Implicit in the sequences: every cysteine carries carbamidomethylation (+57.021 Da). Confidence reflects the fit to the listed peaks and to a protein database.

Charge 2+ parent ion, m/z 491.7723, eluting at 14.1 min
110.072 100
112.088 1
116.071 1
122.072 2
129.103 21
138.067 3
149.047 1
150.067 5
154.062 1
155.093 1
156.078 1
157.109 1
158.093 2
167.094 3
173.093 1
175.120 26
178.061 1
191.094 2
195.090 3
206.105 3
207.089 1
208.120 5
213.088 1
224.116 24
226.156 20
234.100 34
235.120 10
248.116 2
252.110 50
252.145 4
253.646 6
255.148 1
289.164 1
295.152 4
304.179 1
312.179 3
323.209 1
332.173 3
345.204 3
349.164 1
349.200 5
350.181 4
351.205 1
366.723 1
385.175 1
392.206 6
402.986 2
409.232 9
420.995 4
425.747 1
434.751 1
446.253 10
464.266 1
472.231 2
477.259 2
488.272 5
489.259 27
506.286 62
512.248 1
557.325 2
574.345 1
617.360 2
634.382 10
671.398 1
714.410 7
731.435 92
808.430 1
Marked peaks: 175.120 y1 +R, 312.179 y2 +H, 409.232 y3 +P, 506.286 y4 +P, 253.646 y4++, 634.382 y5 +K, 731.435 y6 +P, 434.751 y7++ +H, 252.110 b3 +GGH, 349.164 b4 +P, 477.259 b5 +K, 808.430 b8 +PPH, 157.109 y1-H2O, 158.093 y1-NH3, 295.152 y2-NH3, 392.206 y3-NH3, 488.272 y4-H2O, 489.259 y4-NH3, 617.360 y5-NH3, 714.410 y6-NH3, 234.100 b3-H2O, 224.116 a3, 167.094 int. GH-CO, 195.090 int. GH, 226.156 int. PK, 235.120 int. HP, 323.209 int. PKP, 332.173 int. PPH, 557.325 int. PKPPH, 110.072 imm(H), 112.088 imm(R-NH3)
Suggested sequence: GGHPKPPHR 99%
Mods: none
Formula: C43H67N17O10
Calculated mass: 981.5257 Da
Precursor mass error: +4.4 ppm
Share of listed intensity explained: 84%
Backbone bonds with an ion: 7 of 8
Organism: Homo sapiens
Peptide ends: one end was not made by the enzyme

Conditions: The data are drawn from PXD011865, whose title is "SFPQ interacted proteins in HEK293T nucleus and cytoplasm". The sample originates from Homo sapiens. Sample conditions: strain: HEK293T; material: nuclear fraction; extract: anti-SFPQ immunoprecipitation. Enzyme used for proteolysis: trypsin. The spectra come from LTQ Orbitrap Elite, and fragmentation was by HCD.